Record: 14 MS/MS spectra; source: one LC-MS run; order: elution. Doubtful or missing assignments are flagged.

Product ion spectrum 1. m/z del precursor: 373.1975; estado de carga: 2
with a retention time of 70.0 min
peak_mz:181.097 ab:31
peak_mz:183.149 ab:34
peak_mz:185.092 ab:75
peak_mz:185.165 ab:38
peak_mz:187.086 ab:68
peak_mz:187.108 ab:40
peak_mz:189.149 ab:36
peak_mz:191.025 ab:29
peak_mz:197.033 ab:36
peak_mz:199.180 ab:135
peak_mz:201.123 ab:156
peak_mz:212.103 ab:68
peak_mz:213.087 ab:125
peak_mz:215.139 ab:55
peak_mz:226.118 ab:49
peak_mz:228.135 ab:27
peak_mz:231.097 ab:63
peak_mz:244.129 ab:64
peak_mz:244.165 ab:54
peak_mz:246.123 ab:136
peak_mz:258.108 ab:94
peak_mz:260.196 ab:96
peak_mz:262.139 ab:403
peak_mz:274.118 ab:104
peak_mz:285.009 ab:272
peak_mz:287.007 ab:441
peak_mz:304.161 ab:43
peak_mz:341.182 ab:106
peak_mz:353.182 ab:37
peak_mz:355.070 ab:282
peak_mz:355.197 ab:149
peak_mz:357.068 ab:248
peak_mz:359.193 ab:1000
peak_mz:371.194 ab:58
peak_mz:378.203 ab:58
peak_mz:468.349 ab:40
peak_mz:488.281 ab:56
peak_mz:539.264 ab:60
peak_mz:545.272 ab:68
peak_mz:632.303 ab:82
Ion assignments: no ion series assigned
Proposed sequence: not identified

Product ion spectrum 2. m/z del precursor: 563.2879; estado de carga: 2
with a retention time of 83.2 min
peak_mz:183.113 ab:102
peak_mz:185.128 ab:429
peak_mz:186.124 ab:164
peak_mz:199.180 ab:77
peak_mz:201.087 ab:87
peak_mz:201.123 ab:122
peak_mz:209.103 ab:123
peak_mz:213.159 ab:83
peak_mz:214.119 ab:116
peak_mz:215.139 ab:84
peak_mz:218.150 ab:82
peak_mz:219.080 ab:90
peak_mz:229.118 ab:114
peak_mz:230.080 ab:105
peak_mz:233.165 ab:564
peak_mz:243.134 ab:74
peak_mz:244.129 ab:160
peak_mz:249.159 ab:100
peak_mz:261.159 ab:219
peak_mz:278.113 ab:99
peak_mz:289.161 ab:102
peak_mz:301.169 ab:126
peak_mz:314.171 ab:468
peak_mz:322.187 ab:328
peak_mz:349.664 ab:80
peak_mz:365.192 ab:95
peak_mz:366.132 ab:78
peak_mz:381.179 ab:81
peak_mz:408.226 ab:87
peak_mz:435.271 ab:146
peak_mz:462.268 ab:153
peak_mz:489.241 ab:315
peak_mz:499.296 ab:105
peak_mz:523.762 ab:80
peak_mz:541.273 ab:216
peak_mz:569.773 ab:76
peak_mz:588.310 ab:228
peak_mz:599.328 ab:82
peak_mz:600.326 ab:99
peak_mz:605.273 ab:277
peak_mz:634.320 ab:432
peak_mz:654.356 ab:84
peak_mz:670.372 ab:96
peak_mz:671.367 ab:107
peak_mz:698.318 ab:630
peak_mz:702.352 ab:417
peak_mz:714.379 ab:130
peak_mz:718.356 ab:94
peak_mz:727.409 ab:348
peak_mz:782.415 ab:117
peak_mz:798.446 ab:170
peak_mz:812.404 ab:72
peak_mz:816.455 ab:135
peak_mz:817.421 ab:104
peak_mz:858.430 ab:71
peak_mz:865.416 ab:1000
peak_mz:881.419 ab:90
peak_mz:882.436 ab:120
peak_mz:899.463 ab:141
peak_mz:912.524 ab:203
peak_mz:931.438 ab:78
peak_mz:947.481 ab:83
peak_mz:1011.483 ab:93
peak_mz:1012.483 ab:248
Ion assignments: no ion series assigned
Proposed sequence: no reliable match

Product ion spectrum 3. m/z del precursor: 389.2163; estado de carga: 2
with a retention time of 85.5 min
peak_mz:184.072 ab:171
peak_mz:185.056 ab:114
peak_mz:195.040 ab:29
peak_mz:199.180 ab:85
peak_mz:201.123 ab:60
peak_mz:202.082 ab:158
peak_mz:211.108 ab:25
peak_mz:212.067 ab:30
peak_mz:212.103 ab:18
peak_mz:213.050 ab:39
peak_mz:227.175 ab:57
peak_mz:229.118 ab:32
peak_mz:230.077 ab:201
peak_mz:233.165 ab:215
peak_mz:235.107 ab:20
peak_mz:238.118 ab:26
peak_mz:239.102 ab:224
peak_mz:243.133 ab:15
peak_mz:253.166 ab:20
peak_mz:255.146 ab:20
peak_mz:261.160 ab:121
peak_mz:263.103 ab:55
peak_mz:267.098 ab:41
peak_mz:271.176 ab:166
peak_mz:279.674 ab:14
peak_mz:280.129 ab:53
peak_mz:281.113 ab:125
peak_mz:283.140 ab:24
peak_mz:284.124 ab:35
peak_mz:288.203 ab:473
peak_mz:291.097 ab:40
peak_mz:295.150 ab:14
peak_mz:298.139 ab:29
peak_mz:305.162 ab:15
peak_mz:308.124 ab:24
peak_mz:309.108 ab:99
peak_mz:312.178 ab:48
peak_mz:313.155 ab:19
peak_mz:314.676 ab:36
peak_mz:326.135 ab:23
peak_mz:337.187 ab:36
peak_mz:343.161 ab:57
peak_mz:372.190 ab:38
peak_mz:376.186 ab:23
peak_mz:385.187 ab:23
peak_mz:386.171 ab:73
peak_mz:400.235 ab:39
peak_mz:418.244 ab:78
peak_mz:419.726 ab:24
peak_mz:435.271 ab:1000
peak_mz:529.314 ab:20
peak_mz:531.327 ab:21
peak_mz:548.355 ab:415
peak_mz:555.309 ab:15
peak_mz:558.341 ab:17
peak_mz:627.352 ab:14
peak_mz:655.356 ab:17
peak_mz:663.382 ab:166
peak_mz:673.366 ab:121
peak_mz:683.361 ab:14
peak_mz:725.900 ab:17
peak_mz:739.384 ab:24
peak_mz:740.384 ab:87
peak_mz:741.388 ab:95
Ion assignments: no ion series assigned
Proposed sequence: unassigned

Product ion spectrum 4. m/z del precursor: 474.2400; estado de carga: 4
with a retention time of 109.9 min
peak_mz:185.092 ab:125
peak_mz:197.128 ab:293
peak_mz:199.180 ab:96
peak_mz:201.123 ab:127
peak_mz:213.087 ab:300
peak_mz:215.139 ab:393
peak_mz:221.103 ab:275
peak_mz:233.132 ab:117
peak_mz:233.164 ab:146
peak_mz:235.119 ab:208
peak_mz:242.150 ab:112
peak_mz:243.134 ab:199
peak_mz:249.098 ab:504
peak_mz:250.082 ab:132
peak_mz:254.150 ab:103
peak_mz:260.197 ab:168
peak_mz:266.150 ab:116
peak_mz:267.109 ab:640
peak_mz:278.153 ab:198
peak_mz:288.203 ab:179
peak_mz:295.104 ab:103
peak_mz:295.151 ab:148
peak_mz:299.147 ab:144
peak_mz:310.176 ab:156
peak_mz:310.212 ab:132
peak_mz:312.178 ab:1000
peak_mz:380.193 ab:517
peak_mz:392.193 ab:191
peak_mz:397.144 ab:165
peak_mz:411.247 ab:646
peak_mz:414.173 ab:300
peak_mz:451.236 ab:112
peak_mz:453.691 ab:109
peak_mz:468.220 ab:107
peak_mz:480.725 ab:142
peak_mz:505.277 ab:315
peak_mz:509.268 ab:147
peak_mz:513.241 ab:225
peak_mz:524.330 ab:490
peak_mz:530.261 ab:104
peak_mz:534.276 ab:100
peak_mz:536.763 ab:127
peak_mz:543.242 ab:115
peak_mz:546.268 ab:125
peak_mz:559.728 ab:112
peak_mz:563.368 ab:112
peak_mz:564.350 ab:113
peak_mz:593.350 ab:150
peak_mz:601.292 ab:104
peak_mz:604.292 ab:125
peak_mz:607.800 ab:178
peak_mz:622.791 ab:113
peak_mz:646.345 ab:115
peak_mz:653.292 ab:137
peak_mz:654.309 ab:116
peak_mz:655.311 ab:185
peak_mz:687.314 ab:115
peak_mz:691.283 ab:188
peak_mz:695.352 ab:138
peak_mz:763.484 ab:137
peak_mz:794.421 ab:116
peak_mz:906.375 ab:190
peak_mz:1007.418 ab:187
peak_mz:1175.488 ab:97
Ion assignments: no ion series assigned
Proposed sequence: none found

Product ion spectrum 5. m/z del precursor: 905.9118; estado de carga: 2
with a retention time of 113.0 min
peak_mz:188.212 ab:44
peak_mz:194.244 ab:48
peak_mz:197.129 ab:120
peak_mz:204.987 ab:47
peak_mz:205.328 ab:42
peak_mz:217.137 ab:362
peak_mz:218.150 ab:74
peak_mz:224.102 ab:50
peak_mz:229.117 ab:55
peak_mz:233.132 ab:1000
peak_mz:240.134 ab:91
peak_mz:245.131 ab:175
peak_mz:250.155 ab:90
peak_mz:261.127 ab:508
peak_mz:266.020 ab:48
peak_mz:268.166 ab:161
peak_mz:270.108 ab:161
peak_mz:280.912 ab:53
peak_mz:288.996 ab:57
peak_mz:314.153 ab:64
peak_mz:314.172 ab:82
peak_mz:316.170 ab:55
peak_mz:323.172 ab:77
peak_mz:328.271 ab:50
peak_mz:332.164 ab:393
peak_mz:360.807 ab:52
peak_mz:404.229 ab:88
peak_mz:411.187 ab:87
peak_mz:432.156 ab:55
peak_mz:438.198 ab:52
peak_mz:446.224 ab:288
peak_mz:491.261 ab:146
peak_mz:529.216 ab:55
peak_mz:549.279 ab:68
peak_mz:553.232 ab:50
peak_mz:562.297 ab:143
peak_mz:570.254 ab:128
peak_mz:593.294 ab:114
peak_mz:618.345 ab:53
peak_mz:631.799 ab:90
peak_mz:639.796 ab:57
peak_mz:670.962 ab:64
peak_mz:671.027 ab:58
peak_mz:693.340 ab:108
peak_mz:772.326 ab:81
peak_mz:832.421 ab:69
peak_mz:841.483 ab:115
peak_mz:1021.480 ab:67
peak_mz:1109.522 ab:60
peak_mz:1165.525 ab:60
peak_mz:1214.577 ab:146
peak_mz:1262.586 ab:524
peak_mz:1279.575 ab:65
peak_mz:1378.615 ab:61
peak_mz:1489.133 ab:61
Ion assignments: no ion series assigned
Proposed sequence: unassigned
A peptide near this m/z would explain some peaks: M[+15.9949]IATDPGSVNDMASWAK (2+, m/z 905.41): y2 218.150, b2 261.127, b3 332.164, y3 404.229, y4 491.261, y5 562.297, y6 693.340, y9 1021.480, y11 1165.525, y12 1262.586

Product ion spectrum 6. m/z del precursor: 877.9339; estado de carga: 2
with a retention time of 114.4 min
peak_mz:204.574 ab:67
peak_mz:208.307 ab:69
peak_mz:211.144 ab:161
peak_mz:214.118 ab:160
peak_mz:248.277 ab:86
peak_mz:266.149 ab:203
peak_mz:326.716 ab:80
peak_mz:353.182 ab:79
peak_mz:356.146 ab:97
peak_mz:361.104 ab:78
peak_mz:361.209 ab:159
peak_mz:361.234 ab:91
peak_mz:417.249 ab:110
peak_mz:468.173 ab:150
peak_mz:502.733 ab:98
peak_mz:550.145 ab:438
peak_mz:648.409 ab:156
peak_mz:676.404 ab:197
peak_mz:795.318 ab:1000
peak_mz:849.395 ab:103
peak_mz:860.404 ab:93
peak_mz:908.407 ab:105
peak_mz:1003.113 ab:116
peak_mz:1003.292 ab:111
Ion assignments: no ion series assigned
Proposed sequence: not identified

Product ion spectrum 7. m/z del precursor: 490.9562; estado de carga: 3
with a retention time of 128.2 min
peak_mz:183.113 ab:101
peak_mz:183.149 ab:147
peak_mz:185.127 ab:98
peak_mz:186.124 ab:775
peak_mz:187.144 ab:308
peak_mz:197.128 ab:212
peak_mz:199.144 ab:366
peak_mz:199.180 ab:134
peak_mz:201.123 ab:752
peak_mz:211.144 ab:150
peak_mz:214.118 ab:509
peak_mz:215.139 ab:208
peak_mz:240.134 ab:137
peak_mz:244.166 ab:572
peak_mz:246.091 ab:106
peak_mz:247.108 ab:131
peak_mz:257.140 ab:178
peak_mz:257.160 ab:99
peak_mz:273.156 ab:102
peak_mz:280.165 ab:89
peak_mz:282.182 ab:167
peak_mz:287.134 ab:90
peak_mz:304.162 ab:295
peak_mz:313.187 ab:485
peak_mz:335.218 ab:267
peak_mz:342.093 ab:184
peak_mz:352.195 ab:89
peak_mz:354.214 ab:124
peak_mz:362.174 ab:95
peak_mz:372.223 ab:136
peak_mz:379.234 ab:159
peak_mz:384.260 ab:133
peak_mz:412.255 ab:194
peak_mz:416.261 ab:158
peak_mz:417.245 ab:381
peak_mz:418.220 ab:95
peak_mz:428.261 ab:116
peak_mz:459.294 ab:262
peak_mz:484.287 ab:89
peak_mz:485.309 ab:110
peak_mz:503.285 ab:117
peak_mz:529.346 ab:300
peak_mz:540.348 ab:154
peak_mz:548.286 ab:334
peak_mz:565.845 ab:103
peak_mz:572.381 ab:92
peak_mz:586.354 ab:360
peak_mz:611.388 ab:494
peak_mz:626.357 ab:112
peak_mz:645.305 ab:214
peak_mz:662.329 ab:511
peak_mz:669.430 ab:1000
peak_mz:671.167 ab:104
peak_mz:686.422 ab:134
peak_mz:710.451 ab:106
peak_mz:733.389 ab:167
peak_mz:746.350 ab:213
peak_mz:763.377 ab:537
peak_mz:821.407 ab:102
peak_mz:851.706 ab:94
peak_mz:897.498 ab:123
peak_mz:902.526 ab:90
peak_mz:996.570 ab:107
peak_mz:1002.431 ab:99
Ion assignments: no ion series assigned
Proposed sequence: unknown
A peptide near this m/z would explain some peaks: KQLIGAVTNMIER (3+, m/z 491.61): b2 257.160, y2 304.162, y3 417.245, b5 540.348, y4 548.286, b6 611.388, y5 662.329, b7 710.451, y6 763.377

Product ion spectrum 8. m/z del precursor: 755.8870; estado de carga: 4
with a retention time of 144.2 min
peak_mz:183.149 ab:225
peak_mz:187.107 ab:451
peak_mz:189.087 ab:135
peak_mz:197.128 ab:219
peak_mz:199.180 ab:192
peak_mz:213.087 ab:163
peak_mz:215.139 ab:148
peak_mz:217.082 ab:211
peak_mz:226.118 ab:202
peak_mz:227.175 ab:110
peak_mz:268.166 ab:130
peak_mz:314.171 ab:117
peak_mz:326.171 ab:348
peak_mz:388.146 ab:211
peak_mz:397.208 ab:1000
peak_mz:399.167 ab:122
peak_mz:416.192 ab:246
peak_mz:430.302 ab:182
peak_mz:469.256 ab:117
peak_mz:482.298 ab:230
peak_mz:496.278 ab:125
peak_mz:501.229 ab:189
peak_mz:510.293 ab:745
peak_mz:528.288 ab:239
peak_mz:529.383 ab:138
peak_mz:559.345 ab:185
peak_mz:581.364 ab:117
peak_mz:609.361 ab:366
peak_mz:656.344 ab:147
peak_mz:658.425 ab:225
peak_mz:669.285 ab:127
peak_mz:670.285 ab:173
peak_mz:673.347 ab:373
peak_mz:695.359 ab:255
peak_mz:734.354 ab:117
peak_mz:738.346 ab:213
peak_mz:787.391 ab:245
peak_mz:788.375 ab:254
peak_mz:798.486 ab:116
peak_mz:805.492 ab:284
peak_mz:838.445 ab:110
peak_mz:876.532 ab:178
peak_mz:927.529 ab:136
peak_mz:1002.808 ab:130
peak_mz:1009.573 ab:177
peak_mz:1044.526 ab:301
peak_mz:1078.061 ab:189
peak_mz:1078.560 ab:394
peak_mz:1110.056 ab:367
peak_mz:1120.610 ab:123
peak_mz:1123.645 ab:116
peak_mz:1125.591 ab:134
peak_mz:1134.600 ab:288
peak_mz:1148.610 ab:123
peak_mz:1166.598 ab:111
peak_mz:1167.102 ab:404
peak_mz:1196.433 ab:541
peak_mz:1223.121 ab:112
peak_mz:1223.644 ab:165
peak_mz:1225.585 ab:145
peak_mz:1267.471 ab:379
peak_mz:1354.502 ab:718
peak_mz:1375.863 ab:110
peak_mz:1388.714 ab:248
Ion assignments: no ion series assigned
Proposed sequence: no reliable match
A peptide near this m/z would explain some peaks: SVDTGNIITM[+15.9949]DRTPIGPDENAFELLKR (4+, m/z 755.38): b2 187.107, y4 529.383, y5 658.425, y6 805.492, y7 876.532, y12 1388.714

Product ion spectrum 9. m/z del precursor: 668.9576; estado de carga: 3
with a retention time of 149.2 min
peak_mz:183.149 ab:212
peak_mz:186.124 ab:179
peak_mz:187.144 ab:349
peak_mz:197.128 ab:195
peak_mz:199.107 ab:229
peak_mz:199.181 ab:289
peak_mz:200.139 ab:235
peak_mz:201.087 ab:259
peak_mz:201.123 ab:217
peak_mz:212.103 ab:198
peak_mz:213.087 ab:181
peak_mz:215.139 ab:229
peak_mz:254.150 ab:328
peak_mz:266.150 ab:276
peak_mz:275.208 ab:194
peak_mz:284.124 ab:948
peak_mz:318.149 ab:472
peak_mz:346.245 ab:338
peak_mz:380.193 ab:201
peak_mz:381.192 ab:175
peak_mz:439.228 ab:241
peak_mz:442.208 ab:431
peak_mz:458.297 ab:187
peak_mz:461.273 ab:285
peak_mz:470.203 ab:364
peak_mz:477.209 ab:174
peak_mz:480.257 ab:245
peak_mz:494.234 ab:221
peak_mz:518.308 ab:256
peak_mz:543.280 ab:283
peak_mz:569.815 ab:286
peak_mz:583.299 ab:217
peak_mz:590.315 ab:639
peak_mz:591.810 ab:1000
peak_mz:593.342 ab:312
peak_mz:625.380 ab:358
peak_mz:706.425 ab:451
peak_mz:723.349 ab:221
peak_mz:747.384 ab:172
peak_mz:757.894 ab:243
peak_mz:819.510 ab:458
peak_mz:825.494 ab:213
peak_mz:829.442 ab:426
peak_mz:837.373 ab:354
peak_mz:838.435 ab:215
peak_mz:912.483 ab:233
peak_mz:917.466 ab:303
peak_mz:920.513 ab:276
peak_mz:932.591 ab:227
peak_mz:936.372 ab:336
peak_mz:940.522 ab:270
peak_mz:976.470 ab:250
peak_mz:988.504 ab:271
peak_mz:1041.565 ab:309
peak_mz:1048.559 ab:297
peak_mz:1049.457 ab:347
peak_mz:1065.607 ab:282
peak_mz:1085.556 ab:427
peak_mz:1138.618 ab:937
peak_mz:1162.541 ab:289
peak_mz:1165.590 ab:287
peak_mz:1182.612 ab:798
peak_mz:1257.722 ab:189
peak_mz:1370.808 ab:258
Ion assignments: no ion series assigned
Proposed sequence: no confident match
A peptide near this m/z would explain some peaks: VAM[+15.9949]PADWPNNLLIKDHVIIPPANNVEDAKK (5+, m/z 668.56): y2 275.208, b3 318.149, y3 346.245, y4 461.273, y5 590.315, y8 917.466, y9 988.504, y10 1085.556, y11 1182.612

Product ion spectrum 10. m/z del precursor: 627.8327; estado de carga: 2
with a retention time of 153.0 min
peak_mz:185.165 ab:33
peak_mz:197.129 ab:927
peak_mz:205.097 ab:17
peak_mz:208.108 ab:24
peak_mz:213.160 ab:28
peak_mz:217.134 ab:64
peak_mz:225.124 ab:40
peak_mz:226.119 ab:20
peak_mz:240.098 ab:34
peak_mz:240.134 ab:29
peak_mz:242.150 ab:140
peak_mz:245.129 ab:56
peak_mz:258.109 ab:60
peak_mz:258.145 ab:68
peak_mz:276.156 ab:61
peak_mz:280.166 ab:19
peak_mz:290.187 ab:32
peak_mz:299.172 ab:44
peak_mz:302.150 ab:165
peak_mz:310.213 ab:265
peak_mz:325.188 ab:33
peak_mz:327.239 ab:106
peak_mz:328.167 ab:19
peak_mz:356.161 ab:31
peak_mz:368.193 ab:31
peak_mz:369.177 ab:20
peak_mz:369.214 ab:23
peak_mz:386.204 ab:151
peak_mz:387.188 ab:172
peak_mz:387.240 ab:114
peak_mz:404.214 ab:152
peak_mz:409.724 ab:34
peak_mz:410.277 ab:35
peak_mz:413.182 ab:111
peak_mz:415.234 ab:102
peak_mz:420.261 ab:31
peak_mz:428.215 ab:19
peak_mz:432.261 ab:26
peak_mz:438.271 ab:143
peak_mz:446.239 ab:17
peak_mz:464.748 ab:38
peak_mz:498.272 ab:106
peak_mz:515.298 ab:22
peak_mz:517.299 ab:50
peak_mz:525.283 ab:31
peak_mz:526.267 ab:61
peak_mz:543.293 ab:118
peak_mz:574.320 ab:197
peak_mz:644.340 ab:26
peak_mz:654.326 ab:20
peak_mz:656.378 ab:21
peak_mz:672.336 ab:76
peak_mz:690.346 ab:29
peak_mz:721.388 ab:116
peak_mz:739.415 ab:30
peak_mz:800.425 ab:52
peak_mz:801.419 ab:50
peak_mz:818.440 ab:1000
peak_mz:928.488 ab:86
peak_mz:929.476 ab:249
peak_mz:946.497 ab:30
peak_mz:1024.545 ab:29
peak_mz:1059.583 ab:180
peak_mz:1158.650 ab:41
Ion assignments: no ion series assigned
Proposed sequence: no reliable match

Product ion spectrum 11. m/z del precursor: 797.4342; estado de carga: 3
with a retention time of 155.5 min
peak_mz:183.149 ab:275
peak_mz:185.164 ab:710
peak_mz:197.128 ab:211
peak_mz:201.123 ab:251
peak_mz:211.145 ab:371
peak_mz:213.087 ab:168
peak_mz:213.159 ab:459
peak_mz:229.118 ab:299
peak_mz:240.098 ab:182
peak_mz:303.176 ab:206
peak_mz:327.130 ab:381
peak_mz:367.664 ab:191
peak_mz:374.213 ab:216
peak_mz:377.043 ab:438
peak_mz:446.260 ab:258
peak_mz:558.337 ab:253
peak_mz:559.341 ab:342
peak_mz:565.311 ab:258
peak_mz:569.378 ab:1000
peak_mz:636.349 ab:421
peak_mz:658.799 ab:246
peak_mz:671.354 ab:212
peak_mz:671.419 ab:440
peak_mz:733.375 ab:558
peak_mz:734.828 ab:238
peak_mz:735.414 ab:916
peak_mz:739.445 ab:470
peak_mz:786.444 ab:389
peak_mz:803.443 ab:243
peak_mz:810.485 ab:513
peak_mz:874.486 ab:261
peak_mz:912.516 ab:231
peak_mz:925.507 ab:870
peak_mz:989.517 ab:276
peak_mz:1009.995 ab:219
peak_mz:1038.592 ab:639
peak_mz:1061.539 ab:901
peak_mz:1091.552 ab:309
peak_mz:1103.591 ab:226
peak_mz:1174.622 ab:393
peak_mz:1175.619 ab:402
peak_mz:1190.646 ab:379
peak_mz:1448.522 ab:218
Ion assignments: no ion series assigned
Proposed sequence: not identified
A peptide near this m/z would explain some peaks: GITNLHVPNDIIIDASM[+15.9949]PVVVR (3+, m/z 797.10): y5 569.378, b6 636.349, b7 735.414, y7 803.443, y8 874.486, b10 1061.539, b11 1174.622

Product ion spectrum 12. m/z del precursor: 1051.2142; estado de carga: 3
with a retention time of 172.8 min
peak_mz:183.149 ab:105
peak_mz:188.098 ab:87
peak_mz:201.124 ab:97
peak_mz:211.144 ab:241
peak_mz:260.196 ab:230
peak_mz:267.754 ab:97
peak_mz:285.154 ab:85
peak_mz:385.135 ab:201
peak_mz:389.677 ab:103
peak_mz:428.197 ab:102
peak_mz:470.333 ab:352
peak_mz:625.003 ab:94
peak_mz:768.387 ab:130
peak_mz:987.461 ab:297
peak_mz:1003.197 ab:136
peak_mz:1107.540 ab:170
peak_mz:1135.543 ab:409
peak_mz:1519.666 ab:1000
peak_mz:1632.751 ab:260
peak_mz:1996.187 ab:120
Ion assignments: no ion series assigned
Proposed sequence: no peptide assigned

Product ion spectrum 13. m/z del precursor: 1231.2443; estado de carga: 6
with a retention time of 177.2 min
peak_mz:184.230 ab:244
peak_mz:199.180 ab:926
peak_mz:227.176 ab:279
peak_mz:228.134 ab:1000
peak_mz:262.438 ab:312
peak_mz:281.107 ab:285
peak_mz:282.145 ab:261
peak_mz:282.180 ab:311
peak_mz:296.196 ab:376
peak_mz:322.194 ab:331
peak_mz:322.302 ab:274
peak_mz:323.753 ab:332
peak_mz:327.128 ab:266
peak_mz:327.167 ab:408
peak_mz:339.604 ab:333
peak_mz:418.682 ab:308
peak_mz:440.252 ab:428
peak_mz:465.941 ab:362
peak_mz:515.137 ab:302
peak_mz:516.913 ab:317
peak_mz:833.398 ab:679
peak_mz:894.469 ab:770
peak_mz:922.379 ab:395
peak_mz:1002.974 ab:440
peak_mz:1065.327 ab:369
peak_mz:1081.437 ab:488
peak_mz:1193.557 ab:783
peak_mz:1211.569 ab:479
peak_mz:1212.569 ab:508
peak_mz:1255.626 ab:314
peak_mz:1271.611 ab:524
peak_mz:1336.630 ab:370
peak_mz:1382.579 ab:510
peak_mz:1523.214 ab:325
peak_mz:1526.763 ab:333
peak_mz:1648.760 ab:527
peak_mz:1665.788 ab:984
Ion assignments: no ion series assigned
Proposed sequence: unidentified

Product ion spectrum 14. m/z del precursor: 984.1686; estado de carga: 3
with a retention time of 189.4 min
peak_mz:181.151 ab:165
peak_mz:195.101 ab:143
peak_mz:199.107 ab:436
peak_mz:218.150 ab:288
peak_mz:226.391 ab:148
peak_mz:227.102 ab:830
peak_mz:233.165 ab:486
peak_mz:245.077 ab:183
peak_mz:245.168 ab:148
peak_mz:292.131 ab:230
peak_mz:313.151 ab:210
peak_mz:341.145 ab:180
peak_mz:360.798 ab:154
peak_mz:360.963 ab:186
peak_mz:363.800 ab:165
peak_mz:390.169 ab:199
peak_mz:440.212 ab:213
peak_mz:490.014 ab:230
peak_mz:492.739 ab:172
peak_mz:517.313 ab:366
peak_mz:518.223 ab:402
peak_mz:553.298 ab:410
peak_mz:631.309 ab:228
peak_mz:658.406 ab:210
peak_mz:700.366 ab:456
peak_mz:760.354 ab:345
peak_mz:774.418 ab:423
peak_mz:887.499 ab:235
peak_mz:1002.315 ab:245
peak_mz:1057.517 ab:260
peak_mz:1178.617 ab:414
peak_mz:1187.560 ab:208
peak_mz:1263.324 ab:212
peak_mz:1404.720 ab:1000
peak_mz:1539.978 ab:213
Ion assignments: no ion series assigned
Proposed sequence: unidentified

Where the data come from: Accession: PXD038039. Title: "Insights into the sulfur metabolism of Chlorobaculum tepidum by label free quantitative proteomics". The biological source of the sample is Chlorobaculum tepidum TLS. Conditions of this sample: material: whole cell lysate; time: 40 hours post incubation. Protease: trypsin. Method used for fragmentation: HCD.